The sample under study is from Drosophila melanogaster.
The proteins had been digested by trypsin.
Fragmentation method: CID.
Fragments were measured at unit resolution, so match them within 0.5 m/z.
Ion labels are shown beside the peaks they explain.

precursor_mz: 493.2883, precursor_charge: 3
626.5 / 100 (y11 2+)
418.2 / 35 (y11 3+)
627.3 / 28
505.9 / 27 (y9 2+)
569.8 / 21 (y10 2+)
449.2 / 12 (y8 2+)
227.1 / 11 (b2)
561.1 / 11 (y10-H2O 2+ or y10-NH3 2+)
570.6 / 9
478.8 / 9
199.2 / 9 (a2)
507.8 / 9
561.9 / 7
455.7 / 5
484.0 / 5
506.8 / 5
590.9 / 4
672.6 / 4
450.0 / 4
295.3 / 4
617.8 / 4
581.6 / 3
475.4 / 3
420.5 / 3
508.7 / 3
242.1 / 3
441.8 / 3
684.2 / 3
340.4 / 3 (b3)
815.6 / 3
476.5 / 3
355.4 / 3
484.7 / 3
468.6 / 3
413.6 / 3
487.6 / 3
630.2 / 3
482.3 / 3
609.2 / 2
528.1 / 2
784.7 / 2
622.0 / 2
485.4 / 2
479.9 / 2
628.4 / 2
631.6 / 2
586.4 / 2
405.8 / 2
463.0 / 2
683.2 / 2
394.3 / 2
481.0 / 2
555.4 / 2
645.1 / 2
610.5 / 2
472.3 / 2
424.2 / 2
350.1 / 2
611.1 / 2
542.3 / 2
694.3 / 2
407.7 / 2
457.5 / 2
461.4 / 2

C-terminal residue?
Arginine [R].

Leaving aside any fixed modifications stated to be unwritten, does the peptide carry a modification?
No, there is none to report.

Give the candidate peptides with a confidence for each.
LLLQLAQIHASDR [near certain]

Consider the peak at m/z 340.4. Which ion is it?
m/z 340.4 is b3: the first 3 residues (LLL), charge 1+.

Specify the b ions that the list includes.
b2 and b3.

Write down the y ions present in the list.
y8, y9, y10 and y11.